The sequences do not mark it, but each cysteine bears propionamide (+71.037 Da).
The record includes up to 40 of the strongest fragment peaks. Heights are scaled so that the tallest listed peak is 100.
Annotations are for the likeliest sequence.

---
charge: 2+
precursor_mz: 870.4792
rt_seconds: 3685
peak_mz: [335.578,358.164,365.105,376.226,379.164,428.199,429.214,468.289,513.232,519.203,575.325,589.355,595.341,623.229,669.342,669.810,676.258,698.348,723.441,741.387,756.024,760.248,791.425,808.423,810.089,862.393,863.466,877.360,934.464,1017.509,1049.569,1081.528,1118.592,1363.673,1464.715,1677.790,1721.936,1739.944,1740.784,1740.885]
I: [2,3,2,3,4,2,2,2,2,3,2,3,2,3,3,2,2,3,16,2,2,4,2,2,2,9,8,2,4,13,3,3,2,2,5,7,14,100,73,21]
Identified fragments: 468.289 (b4), 589.355 (y5), 723.441 (b7), 1017.509 (y9), 1739.944 (prec)
Peptide call: KPLEAALPSEDLTDLK - tentative

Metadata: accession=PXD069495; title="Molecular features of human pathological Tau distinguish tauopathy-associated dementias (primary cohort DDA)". Taxon: Homo sapiens. Proteins were proteolysed with trypsin. Instrument: timsTOF Pro.